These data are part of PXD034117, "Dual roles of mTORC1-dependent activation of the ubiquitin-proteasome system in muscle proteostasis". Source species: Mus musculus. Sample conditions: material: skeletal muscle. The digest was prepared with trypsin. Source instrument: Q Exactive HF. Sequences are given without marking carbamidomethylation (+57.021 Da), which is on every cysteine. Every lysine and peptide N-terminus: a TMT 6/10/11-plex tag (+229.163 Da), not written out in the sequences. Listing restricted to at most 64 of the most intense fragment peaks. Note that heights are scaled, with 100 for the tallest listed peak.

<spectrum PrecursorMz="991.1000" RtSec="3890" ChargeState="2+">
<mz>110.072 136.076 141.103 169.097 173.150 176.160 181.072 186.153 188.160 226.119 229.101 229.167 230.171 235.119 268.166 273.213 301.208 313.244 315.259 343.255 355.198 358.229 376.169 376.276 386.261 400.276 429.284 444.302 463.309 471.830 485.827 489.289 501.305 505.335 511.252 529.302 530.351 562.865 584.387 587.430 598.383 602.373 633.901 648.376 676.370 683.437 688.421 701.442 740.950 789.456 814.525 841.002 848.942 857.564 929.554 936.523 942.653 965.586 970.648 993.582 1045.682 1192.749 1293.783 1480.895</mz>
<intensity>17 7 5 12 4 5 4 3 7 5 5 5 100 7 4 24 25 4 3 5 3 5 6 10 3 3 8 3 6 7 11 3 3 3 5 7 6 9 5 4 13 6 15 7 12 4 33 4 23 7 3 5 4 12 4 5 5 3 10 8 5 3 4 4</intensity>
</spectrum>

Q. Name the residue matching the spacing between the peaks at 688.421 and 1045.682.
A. Gap 357.261: lysine (K) with a TMT 6/10/11-plex tag, residue mass 357.258.

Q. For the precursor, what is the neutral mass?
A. The expression (m/z − 1.00728) × 2 evaluates to 1980.185 Da.

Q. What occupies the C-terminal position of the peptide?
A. Lysine (K)

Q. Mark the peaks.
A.
230.171: tag ion
273.213: a1
301.208: b1
376.169: internal PMF
376.276: y1
463.309: y2
501.305: a3
529.302: b3
648.376: a4
676.370: b4
688.421: y4
789.456: b5
841.002: y10^2
936.523: b6
993.582: internal PMFIFK
1045.682: y5
1192.749: y6
1293.783: b7

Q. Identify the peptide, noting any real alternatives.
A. APMFIFKPQSK
Reliability: very strong, 99%

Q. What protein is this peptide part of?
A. Myotilin (Myot, Q9JIF9), residues 346 to 356.